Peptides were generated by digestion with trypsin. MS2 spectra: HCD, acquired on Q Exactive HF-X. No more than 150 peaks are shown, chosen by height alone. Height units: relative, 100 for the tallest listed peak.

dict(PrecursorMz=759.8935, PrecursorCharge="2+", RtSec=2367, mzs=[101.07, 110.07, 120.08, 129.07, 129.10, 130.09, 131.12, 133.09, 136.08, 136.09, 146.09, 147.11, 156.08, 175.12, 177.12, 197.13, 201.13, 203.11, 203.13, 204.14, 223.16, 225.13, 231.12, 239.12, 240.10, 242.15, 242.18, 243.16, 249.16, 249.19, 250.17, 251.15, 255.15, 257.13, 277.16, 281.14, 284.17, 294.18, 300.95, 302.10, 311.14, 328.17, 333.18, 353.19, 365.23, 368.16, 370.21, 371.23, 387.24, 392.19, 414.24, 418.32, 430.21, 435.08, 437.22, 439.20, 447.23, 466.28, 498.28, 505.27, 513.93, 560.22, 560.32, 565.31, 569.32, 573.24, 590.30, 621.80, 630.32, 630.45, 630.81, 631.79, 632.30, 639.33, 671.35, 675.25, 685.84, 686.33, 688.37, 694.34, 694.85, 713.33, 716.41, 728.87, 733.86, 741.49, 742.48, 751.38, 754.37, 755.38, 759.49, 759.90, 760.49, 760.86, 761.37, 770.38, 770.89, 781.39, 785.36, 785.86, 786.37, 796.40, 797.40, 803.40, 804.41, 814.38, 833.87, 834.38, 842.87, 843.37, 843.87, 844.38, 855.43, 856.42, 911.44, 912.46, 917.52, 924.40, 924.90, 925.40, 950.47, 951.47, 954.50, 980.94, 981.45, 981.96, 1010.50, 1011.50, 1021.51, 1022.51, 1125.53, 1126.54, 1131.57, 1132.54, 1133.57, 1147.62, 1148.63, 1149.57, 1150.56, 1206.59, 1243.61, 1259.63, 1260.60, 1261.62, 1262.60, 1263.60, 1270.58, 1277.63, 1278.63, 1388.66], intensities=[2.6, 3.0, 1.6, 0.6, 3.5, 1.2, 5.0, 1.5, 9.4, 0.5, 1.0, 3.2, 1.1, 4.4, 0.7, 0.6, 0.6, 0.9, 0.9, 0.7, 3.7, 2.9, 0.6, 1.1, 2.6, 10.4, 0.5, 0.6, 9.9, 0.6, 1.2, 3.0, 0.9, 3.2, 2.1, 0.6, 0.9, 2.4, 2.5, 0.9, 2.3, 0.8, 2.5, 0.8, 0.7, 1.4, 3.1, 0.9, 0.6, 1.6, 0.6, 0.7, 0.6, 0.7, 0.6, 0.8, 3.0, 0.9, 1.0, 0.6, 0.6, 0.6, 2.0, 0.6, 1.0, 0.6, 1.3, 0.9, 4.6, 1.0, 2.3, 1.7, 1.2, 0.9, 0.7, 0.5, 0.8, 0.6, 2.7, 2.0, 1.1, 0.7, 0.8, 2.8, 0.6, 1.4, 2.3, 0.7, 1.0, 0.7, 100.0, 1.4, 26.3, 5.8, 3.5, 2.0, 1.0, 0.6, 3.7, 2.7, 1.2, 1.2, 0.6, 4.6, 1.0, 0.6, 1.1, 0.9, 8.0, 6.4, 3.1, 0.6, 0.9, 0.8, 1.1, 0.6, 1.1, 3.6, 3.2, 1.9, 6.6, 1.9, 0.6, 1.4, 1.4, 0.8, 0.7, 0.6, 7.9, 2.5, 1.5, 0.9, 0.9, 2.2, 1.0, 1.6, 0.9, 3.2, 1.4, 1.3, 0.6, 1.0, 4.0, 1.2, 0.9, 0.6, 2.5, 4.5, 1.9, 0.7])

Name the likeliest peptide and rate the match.
LQQQAFDQLNGEK
Match confidence: 99%
Alternatives: n/a

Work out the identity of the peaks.
immonium Q = 101.07, immonium F = 120.08, y1-H2O = 129.10, y1-NH3 = 130.09, y1 = 147.11, b2-NH3 = 225.13, b2 = 242.15, b2 iso1 = 243.16, y3 = 333.18, b3-NH3 = 353.19, b3 = 370.21, y4 = 447.23, b4 = 498.28, y5 = 560.32, b5 = 569.32, y11-H2O²⁺ = 630.32, y11-H2O²⁺ iso1 = 630.81, y11²⁺ = 639.33, y6-NH3 = 671.35, y6 = 688.37, y12-H2O²⁺ = 694.34, p-NH3²⁺ = 751.38, y7 = 803.40, y7 iso1 = 804.41, b7-NH3 = 814.38, y8 = 950.47, y8 iso1 = 951.47, y9 = 1021.51, y9 iso1 = 1022.51, y10-H2O = 1131.57, y10-NH3 = 1132.54, y10 = 1149.57, y11-NH3 = 1260.60, y11 = 1277.63, y11 iso1 = 1278.63, y12-NH3 = 1388.66

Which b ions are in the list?
b2, b3, b4 and b5.

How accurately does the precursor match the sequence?
We calculate m/z 759.8810, so the error is +16.5 ppm.

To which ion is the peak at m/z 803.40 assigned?
m/z 803.40 is identified as y7, representing the last 7 residues (DQLNGEK), charge 1+.

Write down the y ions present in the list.
y1, y3, y4, y5, y6, y7, y8, y9, y10 and y11.